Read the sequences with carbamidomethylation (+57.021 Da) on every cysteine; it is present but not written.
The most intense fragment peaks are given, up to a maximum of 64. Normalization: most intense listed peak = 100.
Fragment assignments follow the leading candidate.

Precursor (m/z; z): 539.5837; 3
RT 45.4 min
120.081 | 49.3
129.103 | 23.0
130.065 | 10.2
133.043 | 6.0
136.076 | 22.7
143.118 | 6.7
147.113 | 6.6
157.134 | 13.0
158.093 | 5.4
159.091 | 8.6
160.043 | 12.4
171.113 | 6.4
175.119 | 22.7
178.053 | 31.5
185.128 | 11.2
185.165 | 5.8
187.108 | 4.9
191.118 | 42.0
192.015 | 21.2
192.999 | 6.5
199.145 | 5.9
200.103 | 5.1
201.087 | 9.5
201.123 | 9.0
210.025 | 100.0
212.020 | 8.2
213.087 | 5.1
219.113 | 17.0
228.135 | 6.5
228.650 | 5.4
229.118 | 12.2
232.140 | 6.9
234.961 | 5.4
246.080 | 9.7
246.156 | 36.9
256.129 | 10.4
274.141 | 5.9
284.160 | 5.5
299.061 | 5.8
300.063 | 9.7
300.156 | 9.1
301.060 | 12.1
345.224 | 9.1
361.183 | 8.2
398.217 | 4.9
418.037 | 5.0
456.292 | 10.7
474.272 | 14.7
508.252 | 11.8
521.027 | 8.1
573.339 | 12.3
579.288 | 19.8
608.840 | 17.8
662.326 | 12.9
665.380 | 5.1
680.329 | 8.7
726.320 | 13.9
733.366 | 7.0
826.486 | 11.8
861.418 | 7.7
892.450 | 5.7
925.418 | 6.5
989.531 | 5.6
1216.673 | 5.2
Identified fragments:
175.119 y1+
246.156 y2+
361.183 y3+
508.252 y4+
579.288 y5+
726.320 y6+
925.418 y8+
219.113 b2+
158.093 y1-NH3+
662.326 y6-CH4SO+
861.418 y8-CH4SO+
191.118 a2+
256.129 internal SSV-H2O
274.141 internal SSV
300.156 internal VAE
120.081 imm(F)
Proposed sequence: AFSSVAEAQM[+15.9949]AFDAR [confident, 99%]
PTMs: oxidation on M10
Calculated monoisotopic mass: 1615.7301 Da
Bond coverage: 8 of 14
Organism: Frankia alni
Precursor neutral mass: 1615.729 Da
Order not fixed by the main ion series: A1-F2, S3-E7, A8-Q9

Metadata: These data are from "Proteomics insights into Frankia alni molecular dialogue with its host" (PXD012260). Taxon: Frankia alni ACN14a. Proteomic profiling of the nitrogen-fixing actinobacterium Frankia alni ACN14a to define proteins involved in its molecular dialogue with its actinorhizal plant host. Sample details: strain: ACN14a. The proteins had been digested by trypsin. Instrument = Q Exactive.